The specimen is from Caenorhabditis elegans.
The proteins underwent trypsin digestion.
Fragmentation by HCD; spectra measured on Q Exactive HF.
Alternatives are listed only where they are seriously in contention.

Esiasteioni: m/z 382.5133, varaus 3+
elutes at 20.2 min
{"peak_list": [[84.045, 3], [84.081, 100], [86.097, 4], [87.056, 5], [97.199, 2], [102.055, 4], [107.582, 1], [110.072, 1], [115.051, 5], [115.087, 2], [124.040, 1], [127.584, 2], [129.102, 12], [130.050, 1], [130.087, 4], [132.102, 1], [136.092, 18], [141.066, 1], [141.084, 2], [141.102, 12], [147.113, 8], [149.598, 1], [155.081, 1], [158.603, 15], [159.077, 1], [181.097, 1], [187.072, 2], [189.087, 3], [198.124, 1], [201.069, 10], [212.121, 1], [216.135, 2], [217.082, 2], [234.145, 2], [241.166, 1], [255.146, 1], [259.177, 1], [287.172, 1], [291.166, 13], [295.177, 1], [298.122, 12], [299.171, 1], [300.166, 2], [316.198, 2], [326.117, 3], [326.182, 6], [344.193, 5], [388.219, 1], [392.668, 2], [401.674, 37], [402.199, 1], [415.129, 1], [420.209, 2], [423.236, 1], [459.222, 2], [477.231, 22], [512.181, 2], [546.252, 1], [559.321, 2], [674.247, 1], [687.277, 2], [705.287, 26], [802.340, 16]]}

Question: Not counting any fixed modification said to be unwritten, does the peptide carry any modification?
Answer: Yes, this peptide has a diglycine remnant of ubiquitin on K1 and N-ethylmaleimide on C4.

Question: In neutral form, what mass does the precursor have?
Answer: 1144.518 Da, the result of (m/z minus 1.00728) times 3.

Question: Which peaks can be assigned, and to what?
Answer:
ion	m/z
y1 +K	147.11
y2 +S	234.15
y3 +G	291.17
y4 +E	420.21
y5 +G	477.23
y6 +C(+125.05)	705.29
y7 +P	802.34
y7 2+	401.67
b2 +K(+114.04)T	344.19
y1-H2O	129.10
y1-NH3	130.09
y2-H2O	216.14
y4-H2O	402.20
y5-H2O	459.22
y6-H2O	687.28
y7-H2O 2+	392.67
b2-H2O	326.18
b3-H2O	423.24
b3-H2O 2+	212.12
a2	316.20
internal-C(+125.05)GE	415.13
internal-PC(+125.05)GE	512.18
imm. E-H2O	84.05
imm. K-NH3	84.08
imm. E	102.06

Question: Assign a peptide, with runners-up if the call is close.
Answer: K(+114.04)TPC(+125.05)GEGSK
Reliability: 0.99

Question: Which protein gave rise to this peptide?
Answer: Small ribosomal subunit protein uS10 (rps-20, Q8WQA8), residues 66 to 74.